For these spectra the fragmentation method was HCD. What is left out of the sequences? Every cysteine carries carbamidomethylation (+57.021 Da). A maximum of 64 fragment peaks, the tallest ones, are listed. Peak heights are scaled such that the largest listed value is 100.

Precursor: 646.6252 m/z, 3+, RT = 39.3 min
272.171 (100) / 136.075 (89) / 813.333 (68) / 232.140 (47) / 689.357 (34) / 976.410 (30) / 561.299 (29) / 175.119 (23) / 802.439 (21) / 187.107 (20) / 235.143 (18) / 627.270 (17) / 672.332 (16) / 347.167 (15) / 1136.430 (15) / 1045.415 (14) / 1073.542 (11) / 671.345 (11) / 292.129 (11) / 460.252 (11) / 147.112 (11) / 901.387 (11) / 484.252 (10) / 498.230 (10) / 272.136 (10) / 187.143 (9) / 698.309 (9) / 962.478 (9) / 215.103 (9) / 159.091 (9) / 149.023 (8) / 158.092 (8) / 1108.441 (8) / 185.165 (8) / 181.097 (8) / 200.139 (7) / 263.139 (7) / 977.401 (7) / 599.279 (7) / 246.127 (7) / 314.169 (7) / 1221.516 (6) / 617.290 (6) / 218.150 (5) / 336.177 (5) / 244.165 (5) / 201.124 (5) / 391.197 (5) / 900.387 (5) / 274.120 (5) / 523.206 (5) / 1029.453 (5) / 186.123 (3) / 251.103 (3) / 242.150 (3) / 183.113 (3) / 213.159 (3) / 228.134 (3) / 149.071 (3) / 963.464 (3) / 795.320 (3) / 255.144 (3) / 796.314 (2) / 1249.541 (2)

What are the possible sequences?
RDPEEADYCIQTLDGR
Certainty: very high, 99%

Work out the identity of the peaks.
ion	m/z
y1	175.12
y2	232.14
y3	347.17
y4	460.25
y5	561.30
y6	689.36
y7	802.44
y8	962.48
b2	272.14
b4	498.23
b5	627.27
b6	698.31
b7	813.33
b9	1136.43
y1-NH3	158.09
y6-H2O	671.35
y6-NH3	672.33
y6-H2O++	336.18
b7-H2O	795.32
b7-NH3	796.31
a5	599.28
a9	1108.44
int. IQ	242.15
int. CI-CO	246.13
int. CI	274.12
imm Y	136.08